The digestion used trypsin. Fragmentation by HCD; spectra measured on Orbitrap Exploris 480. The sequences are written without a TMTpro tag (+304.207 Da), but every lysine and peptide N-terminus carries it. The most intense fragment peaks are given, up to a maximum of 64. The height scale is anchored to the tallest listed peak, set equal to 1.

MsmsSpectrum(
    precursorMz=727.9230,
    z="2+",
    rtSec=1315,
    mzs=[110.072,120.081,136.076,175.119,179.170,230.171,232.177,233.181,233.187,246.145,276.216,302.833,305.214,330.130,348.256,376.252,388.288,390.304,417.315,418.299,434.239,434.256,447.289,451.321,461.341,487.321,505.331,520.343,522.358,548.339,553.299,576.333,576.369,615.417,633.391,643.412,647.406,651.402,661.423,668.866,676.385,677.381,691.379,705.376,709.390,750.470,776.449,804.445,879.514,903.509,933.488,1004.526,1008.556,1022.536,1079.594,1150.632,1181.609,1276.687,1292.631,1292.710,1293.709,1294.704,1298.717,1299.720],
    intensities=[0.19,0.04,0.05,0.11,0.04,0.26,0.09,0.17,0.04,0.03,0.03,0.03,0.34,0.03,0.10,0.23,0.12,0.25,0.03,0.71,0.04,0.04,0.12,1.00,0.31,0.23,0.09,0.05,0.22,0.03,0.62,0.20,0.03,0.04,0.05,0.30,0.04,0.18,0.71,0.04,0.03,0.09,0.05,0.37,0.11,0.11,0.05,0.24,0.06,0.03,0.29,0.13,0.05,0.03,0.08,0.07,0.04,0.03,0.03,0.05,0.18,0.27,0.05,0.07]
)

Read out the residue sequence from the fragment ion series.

A neutral mass of 1453.831 Da follows from the precursor at m/z 727.9230 with charge 2+.

From a start of water plus a proton (19.018), the y ions read from the C-terminal end:
y1 451.321: +432.303 = K(+304.21)
y2 522.358: +71.037 = A
y3 651.402: +129.044 = E
y4 750.470: +99.068 = V
y5 879.514: +129.044 = E
y6 1008.556: +129.042 = E
y7 1079.594: +71.038 = A
Intact peptide (MH+) less the final y ion: 375.24 = A with the terminal +304.21

From the N-terminus, the b series, with one proton (1.007) as its origin:
b1 376.252: +375.245 = A with the terminal +304.21
b2 447.289: +71.037 = A
b3 576.333: +129.044 = E
b4 705.376: +129.043 = E
b5 804.445: +99.069 = V
b6 933.488: +129.043 = E
b7 1004.526: +71.038 = A
The last b ion falls 432.30 short of MH+ minus water, which corresponds to K(+304.21)

The peptide that matches is AAEEVEAK, with a calculated mass of 1453.827 Da.

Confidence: very strong
Matched peaks: 305.21: cleaved tag, 330.13: internal AEE, 348.26: a1+, 376.25: b1+, 447.29: b2+, 451.32: y1+, 505.33: y2-NH3+, 522.36: y2+, 548.34: a3+, 576.33: b3+, 633.39: y3-H2O+, 651.40: y3+, 677.38: a4+, 705.38: b4+, 750.47: y4+, 776.45: a5+, 804.45: b5+, 879.51: y5+, 933.49: b6+, 1004.53: b7+, 1008.56: y6+, 1079.59: y7+